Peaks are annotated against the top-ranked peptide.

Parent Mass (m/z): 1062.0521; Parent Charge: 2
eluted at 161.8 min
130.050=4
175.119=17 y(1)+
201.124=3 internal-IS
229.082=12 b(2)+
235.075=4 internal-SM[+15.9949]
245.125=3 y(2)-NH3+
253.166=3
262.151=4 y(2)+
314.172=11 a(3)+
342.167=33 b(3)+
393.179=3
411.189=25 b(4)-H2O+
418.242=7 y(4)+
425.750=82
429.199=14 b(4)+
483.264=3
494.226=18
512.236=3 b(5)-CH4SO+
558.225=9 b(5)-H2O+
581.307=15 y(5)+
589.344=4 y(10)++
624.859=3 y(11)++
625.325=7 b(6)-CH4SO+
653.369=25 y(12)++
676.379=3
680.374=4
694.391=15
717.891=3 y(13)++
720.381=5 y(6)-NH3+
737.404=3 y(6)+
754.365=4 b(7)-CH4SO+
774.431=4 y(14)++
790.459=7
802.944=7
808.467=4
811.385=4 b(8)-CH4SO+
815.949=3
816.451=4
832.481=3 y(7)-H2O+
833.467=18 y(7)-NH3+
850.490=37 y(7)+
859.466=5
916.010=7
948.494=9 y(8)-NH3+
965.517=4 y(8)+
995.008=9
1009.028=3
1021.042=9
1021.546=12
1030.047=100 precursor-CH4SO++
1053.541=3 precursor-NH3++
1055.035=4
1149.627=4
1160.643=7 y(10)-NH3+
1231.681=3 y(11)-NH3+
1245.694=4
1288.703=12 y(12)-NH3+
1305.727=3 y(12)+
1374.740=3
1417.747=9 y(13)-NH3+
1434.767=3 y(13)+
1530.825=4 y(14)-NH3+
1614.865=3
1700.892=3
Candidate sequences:
  [+27.9949]-AEISM[+15.9949]LEGAVLDIRYGVSR: 0.90
Mods: formylation on the N-terminus and oxidation on M5; Elemental formula: C91H151N25O31S; Calculated mass: 2122.0729 Da; Intensity explained: 66%; Bond coverage: 15 of 18; Protein match: Glutathione S-transferase class-mu 26 kDa isozyme (P08515); Measured neutral mass: 2122.090 Da; Order not fixed by the main ion series: A1-E2, V10-L11, G16-V17

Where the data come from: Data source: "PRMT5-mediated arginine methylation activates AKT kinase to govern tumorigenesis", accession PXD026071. Derived from Homo sapiens. HA-AKT1 immunoprecipitated from transfected HEK293T cells, SDS-PAGE band excised, trypsin digested; EASY nLC 1200, C18 50 cm column, 180 min gradient; Orbitrap Fusion Lumos DDA with HCD; MaxQuant search. Sample conditions: strain: HEK293T; material: cells; genotype: HA-AKT1 overexpression; time: 48 h post transfection; extract: HA immunoprecipitation, AKT1 gel band. The protease here was trypsin. Mass spectrometer: Orbitrap Fusion Lumos. Fragmentation method: HCD.